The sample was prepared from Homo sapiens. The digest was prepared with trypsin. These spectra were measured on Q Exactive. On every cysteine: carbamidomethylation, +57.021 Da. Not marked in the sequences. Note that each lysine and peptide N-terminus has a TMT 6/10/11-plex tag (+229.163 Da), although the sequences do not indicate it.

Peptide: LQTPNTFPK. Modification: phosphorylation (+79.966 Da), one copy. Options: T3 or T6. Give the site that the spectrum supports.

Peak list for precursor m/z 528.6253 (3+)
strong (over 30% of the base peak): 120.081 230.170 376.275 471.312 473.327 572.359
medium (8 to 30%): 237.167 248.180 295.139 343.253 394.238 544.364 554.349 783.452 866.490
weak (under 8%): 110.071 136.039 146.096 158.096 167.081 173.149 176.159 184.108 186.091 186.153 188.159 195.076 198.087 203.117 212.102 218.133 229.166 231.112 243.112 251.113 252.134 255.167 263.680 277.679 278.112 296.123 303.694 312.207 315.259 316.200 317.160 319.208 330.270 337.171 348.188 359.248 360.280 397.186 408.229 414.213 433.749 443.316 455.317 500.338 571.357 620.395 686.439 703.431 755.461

The assignment to T6 agrees with b(3) at 572.359 and b(5) at 783.452, while the assignment to T3 does not. T6 is the modified position, so the peptide reads LQTPNT(+79.97)FPK.

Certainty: 0.99
Ions assigned: Imm-F 120.081; int PN-CO 184.108; int PN 212.102; intact tag 230.170; y(2)++ 237.167; a(1) 315.259; b(1) 343.253; y(1)-NH3 359.248; y(1) 376.275; a(2) 443.316; y(2)-H2O 455.317; b(2) 471.312; y(2) 473.327; a(3) 544.364; b(3)-H2O 554.349; b(3) 572.359; y(3) 620.395; y(4)-H3PO4 703.431; a(5) 755.461; b(5) 783.452; b(6)-H3PO4 866.490